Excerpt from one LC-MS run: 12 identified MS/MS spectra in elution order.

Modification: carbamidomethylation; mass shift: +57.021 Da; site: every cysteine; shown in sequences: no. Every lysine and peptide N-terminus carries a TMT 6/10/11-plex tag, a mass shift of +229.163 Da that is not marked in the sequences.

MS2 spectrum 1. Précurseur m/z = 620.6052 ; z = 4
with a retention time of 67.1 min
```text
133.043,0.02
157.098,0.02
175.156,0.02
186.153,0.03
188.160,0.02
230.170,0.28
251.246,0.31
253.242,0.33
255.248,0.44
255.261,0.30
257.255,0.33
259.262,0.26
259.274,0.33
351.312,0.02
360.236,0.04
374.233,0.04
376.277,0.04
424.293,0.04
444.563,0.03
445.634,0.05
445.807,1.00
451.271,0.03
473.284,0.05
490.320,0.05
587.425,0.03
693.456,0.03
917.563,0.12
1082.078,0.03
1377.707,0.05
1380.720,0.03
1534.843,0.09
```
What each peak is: Imm-C(cam) 133.043, whole tag 230.170, b2(2+) 374.233, y1 376.277, y3(2+) 424.293, b4(2+) 473.284, y2 490.320, b1 587.425, y10 1534.843
Top candidate: KCPTPSVDSSDKNK (prob. 0.90)
Mods: only the fixed ones
Formula: C95[13C]16H187N23[15N]4O33S
Protein: Ig-like domain-containing protein (MGAL_10B046117, A0A8B6GQH7)
Species: Mytilus galloprovincialis
Measured neutral mass: 2478.392 Da
Residues whose order the peaks leave open: P3-T4, P5-D11

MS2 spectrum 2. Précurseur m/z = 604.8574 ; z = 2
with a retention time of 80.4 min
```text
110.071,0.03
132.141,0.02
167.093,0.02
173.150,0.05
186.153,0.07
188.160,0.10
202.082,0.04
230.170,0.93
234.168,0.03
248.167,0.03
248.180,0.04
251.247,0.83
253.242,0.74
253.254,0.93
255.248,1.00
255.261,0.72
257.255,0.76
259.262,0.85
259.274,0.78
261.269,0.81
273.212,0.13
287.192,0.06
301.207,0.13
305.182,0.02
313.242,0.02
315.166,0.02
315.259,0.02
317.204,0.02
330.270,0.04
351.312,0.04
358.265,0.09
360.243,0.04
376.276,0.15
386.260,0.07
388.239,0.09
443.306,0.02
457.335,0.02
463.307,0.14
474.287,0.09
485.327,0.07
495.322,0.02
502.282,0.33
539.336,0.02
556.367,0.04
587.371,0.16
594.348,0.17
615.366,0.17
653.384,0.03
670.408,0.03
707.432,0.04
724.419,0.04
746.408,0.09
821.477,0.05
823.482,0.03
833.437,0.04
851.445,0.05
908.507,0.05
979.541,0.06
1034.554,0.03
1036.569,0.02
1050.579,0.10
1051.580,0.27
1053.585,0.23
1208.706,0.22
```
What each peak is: whole tag 230.170, a1 273.212, b1 301.207, y1-H2O 358.265, a2 360.243, y1 376.276, b2 388.239, y2 463.307, a3 474.287, b3 502.282, a4 587.371, y3 594.348, b4 615.366, y4 707.432, b5 746.408, y5 821.477, b6 833.437, y6 908.507, p 1208.706
Top candidate: ASNIMSK (prob. 0.90)
Mods: only the fixed ones
Formula: C46[13C]8H95N11[15N]2O15S
Protein: Sortilin-related receptor (MGAL_10B015520, A0A8B6DU92)
Species: Mytilus galloprovincialis
Measured neutral mass: 1207.700 Da
Residues whose order the peaks leave open: none

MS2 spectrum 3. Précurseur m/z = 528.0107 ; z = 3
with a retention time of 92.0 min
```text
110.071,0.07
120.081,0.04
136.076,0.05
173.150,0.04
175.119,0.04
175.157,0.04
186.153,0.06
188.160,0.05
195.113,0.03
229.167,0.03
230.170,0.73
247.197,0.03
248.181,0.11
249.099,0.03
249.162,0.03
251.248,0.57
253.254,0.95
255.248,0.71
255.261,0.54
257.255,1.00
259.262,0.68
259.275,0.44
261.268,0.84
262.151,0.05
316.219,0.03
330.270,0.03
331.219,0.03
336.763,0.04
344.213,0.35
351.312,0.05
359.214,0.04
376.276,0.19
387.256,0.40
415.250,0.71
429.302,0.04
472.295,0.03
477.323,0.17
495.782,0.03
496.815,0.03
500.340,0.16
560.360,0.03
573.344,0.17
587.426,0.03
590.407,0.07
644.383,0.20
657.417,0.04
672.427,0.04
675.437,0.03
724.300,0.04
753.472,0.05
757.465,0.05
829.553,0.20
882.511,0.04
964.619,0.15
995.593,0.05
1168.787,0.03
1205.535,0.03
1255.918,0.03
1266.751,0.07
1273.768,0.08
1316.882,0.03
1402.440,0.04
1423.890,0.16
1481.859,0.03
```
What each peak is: Imm-Y 136.076, whole tag 230.170, y1 376.276, y2 477.323, b4(2+) 496.815, b1 587.426, y3 590.407, y4 753.472, b3 829.553, y5 882.511, y6 995.593
Top candidate: KIEYITK (prob. 0.90)
Mods: only the fixed ones
Formula: C66[13C]12H131N12[15N]3O18
Protein: Prefoldin alpha subunit (MGAL_10B011075, A0A8B6E471)
Species: Mytilus galloprovincialis
Measured neutral mass: 1581.010 Da
Residues whose order the peaks leave open: none

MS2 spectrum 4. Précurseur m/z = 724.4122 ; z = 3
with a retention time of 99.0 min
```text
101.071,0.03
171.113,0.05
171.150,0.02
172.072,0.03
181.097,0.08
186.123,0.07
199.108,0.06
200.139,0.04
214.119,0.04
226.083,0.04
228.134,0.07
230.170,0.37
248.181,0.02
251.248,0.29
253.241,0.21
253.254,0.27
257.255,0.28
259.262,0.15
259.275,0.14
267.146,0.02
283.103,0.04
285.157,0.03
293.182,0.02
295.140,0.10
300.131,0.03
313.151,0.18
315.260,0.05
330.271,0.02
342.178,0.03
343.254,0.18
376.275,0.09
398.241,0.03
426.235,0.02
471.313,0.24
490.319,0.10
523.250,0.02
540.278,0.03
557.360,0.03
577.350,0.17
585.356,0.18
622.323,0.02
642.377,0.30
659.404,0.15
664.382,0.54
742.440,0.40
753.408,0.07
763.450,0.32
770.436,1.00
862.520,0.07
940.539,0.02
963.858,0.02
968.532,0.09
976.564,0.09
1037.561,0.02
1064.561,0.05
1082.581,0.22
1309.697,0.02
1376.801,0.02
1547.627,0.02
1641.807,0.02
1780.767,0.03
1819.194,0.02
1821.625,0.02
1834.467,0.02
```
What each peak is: Imm-Q 101.071, int PT-CO 171.113, int NG 172.072, int PT-H2O 181.097, int NV-CO 186.123, int PT 199.108, int NI-CO 200.139, int NV 214.119, int NI 228.134, whole tag 230.170, int PTN-H2O 295.140, int QNG 300.131, int PTN 313.151, a1 315.260, int NIN 342.178, b1 343.254, y1 376.275, int PTNI 426.235, b2 471.313, y2 490.319, int PTNIN 540.278, a3 557.360, y3 577.350, b3 585.356, b4 642.377, y4 664.382, a5 742.440, b5-NH3 753.408, y5 763.450, b5 770.436, y6 862.520, a7 940.539, b7 968.532, y7 976.564, b8-H2O 1064.561, b8 1082.581, b10 1309.697
Top candidate: IQNGQPTNINVVSSNK (prob. 0.99)
Mods: only the fixed ones
Formula: C87[13C]8H161N25[15N]2O30
Protein: Hemicentin (MGAL_10B047027, A0A8B6FU41)
Species: Mytilus galloprovincialis
Measured neutral mass: 2170.215 Da
Residues whose order the peaks leave open: P6-T7

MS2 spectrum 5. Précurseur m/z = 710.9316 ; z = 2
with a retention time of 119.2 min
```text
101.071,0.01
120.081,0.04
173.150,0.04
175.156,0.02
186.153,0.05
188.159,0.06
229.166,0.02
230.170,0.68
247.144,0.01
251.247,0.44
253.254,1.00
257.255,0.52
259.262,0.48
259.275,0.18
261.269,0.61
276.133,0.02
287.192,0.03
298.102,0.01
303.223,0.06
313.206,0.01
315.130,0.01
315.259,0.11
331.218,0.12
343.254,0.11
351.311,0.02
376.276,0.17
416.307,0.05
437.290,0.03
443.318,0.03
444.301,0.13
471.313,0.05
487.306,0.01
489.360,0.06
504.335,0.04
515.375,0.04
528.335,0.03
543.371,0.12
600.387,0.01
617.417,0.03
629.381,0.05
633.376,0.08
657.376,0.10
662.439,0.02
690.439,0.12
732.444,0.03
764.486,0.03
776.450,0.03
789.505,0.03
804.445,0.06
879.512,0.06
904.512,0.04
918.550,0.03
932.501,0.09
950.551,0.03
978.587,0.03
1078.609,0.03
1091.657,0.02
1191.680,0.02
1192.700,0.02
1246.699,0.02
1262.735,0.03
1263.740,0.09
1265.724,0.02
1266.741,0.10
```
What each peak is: Imm-Q 101.071, Imm-F 120.081, whole tag 230.170, a1 315.259, b1 343.254, y1 376.276, a2 443.318, b2 471.313, y2 489.360, b3 528.335, y3-NH3 600.387, y3 617.417, a4 629.381, b4 657.376, y4 764.486, a5 776.450, b5 804.445, a6 904.512, b6 932.501, y6 950.551, y7 1078.609
Top candidate: LQGEFQLK (prob. 0.90)
Mods: only the fixed ones
Formula: C60[13C]8H111N13[15N]2O17
Protein: Dynein heavy chain 1, cytosolic (MGAL_10B028898, A0A8B6BRE7)
Species: Mytilus galloprovincialis
Measured neutral mass: 1419.849 Da
Residues whose order the peaks leave open: none
Apparently also in the isolation window: TLVFVEQK [z=2] - b2 444.301, y2 504.335, b3 543.371, y3 633.376, b4 690.439, y4 732.444, b5 789.505, y5 879.512, b6 918.550, y6 978.587

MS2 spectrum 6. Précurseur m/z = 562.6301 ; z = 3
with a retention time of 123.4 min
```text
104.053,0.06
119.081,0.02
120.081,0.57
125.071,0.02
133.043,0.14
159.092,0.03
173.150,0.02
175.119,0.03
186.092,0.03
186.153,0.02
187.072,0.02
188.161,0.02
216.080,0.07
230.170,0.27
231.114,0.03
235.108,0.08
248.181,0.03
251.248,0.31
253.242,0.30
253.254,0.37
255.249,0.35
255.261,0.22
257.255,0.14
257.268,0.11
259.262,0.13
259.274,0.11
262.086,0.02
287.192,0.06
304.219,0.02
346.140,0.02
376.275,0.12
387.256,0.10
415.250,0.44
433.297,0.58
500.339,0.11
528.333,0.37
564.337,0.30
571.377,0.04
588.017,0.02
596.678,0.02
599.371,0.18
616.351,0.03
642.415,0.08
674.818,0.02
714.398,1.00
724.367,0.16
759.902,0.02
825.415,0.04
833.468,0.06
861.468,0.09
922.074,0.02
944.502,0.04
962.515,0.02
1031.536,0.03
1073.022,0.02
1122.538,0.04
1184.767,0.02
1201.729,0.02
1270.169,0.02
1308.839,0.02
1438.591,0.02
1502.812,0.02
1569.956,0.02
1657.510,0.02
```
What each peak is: Imm-M 104.053, Imm-F 120.081, Imm-C(cam) 133.043, int AD 187.072, whole tag 230.170, int TC 262.086, b1 287.192, y1 376.275, a2 387.256, b2 415.250, y2 433.297, a3 500.339, b3 528.333, y3 564.337, a4 571.377, b4 599.371, b5 714.398, y4 724.367, y5 825.415, a6 833.468, b6 861.468, b7-H2O 944.502, b7 962.515, b8 1122.538
Top candidate: GQLADFTCMGK (prob. 0.99)
Mods: only the fixed ones
Formula: C67[13C]8H122N16[15N]2O21S2
Protein: Uncharacterized protein (MGAL_10B007857, A0A8B6DKJ4)
Species: Mytilus galloprovincialis
Measured neutral mass: 1684.868 Da
Residues whose order the peaks leave open: none

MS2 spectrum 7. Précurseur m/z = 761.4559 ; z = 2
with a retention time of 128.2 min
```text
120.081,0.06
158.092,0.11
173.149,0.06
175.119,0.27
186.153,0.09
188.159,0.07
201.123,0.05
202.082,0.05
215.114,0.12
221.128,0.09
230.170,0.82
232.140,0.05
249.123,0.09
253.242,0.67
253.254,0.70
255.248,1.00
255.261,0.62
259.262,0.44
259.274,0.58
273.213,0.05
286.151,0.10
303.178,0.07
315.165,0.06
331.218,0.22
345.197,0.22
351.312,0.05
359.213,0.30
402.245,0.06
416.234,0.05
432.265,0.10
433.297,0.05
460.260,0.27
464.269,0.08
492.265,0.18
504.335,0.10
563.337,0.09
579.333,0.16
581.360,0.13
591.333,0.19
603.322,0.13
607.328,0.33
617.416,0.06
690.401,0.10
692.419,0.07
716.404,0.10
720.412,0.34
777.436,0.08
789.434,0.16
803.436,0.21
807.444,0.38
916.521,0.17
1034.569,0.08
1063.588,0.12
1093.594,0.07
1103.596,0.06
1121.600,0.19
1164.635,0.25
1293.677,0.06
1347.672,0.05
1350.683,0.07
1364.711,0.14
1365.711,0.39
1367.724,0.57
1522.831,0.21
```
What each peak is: Imm-F 120.081, whole tag 230.170, b1 345.197, y2 433.297, a2 464.269, b2 492.265, y3 504.335, a3 563.337, b3 591.333, y4 617.416, b4 690.401, b5 777.436
Top candidate: DFVVSQLAGK (prob. 0.90)
Mods: only the fixed ones
Formula: C64[13C]8H118N14[15N]2O19
Protein: Large ribosomal subunit protein mL44 (MGAL_10B017373, A0A8B6EE83)
Species: Mytilus galloprovincialis
Measured neutral mass: 1520.897 Da
Residues whose order the peaks leave open: G9-K10
Apparently also in the isolation window: ETFLSLGGSVAGR [z=2] - y1 175.119, y2 232.140, y3 303.178, y4 402.245, b2 460.260, y7 603.322, b3 607.328, y8 716.404, b4 720.412, y9 803.436, b5 807.444, y10 916.521, b8 1034.569, y11 1063.588, b9 1121.600, y12 1164.635

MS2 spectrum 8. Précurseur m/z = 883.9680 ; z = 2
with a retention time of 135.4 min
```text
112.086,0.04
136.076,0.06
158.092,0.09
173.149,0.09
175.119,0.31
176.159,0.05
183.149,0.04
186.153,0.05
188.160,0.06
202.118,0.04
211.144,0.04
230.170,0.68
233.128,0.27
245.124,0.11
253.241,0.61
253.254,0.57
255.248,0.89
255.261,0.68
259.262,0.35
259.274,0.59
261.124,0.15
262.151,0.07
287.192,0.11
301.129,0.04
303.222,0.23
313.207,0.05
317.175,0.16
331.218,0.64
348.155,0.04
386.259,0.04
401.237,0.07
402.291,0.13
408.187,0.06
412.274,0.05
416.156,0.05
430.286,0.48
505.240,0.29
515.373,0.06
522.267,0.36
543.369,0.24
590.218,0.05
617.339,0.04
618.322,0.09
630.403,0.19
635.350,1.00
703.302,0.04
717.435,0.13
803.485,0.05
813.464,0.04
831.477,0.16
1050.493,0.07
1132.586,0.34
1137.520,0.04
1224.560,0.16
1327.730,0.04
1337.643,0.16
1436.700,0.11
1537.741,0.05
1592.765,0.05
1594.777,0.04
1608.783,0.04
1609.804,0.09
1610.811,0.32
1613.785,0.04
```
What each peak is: Imm-R-NH3 112.086, Imm-Y 136.076, y1-NH3 158.092, y1 175.119, int LP-CO 183.149, int LP 211.144, whole tag 230.170, int PY-CO 233.128, y2-NH3 245.124, int PY 261.124, y2 262.151, int NW 301.129, a1 303.222, b1 331.218, int PYS 348.155, a2 402.291, y3-NH3 408.187, b2-H2O 412.274, int NWD 416.156, b2 430.286, y4-NH3 505.240, a3 515.373, y4 522.267, b3 543.369, y5-H2O 617.339, y5-NH3 618.322, b4 630.403, y5 635.350, b5 717.435, a6 803.485, b6-H2O 813.464, b6 831.477, y8 1050.493, b8 1132.586, y10 1224.560, y11 1337.643
Top candidate: TVISSNWDLPYSR (prob. 0.99)
Mods: only the fixed ones
Formula: C77[13C]4H124N19[15N]O24
Protein: Glycine cleavage system P protein (MGAL_10B068987, A0A8B6EPE6)
Species: Mytilus galloprovincialis
Measured neutral mass: 1765.921 Da
Residues whose order the peaks leave open: W7-D8, P10-Y11

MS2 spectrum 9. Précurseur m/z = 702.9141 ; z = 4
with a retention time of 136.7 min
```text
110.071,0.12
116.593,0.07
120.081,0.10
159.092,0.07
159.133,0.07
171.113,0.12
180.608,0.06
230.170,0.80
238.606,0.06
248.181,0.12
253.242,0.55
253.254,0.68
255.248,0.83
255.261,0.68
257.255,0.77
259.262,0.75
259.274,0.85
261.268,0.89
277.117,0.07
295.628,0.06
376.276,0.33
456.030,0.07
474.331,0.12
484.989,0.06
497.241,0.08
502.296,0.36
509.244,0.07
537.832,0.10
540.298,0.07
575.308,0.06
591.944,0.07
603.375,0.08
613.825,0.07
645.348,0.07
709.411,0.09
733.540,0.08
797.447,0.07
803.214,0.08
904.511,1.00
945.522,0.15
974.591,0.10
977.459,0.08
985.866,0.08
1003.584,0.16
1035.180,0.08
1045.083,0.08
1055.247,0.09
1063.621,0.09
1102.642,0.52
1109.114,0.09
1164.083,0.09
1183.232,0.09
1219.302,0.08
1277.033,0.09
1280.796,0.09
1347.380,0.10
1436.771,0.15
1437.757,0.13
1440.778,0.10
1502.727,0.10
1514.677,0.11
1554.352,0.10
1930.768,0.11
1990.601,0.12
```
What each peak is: Imm-F 120.081, Imm-W 159.092, whole tag 230.170, y1 376.276, b5(2+) 502.296, y2 733.540, y9(2+) 797.447, b4 904.511, b13(2+) 945.522, b5 1003.584, y14-H2O(2+) 1045.083, b6 1102.642
Top candidate: DKSDVVIPTFEEAWKK (prob. 0.90)
Mods: only the fixed ones
Formula: C119[13C]16H214N24[15N]4O35
Measured neutral mass: 2807.627 Da
Residues whose order the peaks leave open: D1-D4, P8-A13

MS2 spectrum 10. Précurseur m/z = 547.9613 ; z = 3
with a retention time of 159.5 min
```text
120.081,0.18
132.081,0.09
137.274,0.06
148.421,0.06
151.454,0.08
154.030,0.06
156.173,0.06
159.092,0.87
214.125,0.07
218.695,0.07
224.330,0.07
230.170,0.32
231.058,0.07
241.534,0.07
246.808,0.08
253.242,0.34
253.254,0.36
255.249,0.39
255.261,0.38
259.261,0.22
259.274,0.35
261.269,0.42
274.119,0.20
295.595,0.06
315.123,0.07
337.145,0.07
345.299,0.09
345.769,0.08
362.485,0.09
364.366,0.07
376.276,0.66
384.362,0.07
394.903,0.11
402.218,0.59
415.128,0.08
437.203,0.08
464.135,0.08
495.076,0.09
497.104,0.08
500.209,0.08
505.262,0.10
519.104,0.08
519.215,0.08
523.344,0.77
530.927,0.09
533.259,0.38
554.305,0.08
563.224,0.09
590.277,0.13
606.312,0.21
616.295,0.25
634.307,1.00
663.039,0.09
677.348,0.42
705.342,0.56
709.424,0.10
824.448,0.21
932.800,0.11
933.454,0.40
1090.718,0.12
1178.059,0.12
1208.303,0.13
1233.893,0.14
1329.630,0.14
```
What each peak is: Imm-F 120.081, Imm-W 159.092, whole tag 230.170, y1 376.276, b2 402.218, a3 505.262, y2 523.344, b3 533.259, a4 606.312, b4-H2O 616.295, b4 634.307, a5 677.348, b5 705.342, y3 709.424, y4 824.448, b7 933.454
Top candidate: GDMTAIDWFK (prob. 0.99)
Mods: only the fixed ones
Formula: C70[13C]8H118N14[15N]2O20S
Measured neutral mass: 1640.862 Da
Residues whose order the peaks leave open: G1-D2

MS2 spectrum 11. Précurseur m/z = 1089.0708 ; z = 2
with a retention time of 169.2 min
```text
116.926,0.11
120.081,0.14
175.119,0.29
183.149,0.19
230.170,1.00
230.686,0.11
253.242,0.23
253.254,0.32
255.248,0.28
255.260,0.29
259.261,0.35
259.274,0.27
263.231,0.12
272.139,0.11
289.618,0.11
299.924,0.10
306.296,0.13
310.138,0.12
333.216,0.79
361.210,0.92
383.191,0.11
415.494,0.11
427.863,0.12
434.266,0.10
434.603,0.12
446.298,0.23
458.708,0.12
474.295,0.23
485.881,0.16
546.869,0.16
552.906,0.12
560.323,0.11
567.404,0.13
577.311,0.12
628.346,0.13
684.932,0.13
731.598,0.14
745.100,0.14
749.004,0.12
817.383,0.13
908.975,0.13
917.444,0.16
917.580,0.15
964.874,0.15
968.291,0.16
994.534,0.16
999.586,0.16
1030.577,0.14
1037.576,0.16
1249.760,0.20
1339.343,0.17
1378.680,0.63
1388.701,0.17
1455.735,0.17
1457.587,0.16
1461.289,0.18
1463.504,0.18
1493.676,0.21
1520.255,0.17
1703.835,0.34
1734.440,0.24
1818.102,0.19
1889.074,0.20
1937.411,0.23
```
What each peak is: Imm-F 120.081, y1 175.119, whole tag 230.170, a1 333.216, b1 361.210, int PIDG 383.191, a2 446.298, b2 474.295, y5 577.311, y17(2+) 908.975, y8 917.444, y13 1378.680, y16 1703.835
Top candidate: MLPIDGAFSVNPETGMIR (prob. 0.90)
Mods: only the fixed ones
Formula: C93[13C]4H158N23[15N]O28S2
Protein: Cadherin domain-containing protein (MGAL_10B071601, A0A8B6GW69)
Species: Mytilus galloprovincialis
Measured neutral mass: 2176.127 Da
Residues whose order the peaks leave open: P3-D5, G6-V10, N11-E13, T14-I17

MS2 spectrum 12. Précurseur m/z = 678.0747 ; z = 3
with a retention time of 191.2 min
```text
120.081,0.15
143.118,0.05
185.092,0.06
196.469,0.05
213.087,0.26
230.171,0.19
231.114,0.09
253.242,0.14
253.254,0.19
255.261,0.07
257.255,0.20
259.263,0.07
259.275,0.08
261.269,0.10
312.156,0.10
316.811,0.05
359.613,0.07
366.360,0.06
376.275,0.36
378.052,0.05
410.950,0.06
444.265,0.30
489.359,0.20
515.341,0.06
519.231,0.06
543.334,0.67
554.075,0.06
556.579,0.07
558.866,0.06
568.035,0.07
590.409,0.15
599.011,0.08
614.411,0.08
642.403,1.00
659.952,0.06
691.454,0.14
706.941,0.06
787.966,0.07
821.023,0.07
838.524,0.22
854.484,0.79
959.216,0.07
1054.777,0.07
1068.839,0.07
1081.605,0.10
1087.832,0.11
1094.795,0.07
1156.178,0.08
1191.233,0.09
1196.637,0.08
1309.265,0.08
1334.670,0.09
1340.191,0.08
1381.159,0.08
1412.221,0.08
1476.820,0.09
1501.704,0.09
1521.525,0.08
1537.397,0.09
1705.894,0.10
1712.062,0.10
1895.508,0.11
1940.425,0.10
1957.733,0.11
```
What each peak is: Imm-F 120.081, int PD-CO 185.092, int PD 213.087, whole tag 230.171, int VPD 312.156, y1 376.275, b2 444.265, y2 489.359, a3 515.341, b3 543.334, y3 590.409, a4 614.411, b4 642.403, y4 691.454, y5 838.524, b6 854.484, b9 1081.605
Top candidate: DVVVPDVAGIFTTLK (prob. 0.99)
Mods: only the fixed ones
Formula: C89[13C]8H160N18[15N]2O26
Protein: Transmembrane protein 70, mitochondrial (MGAL_10B085391, A0A8B6FFS5)
Species: Mytilus galloprovincialis
Measured neutral mass: 2031.202 Da
Residues whose order the peaks leave open: D1-V2, P5-D6, V7-G9

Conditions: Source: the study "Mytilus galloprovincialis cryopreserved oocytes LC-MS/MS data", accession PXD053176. The sample originates from Mytilus galloprovincialis. The sample: material: oocytes; multiplexed conditions: seawater control, DMSO 1.5 M, ethylene glycol 1.5 M, each cryoprotectant with flash freezing or monitored slow freezing; fraction: 6. Protease used: trypsin. Instrument = LTQ Orbitrap Elite.